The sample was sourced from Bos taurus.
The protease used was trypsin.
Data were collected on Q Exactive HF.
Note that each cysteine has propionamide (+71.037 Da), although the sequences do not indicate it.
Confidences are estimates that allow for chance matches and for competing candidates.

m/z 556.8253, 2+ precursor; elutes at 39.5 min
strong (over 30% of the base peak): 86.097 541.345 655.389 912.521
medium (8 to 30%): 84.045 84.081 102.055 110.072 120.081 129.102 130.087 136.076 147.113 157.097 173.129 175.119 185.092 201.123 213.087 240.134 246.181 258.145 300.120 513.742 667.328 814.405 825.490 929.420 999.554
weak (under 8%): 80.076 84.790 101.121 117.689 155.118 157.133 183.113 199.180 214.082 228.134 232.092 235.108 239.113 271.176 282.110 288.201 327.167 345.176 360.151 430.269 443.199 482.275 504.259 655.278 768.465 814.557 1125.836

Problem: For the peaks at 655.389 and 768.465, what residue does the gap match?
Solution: The match is leucine or isoleucine (L/I): gap 113.076, residue mass 113.084.

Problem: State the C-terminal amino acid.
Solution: Arginine [R].

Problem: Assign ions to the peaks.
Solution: {"immonium L/I": 86.10, "a2": 173.13, "y1": 175.12, "b2-18": 183.11, "b2": 201.12, "internal SSG-18": 214.08, "internal LN": 228.13, "internal SSG": 232.09, "internal SGL-18": 240.13, "internal SGL": 258.15, "y5^2": 271.18, "b4-18": 327.17, "b4": 345.18, "y5": 541.35, "y6": 655.39, "y7": 768.47, "y8": 825.49, "y9": 912.52, "y10": 999.55}

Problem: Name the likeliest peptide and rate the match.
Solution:
- LSSGLNPGLVR: 99%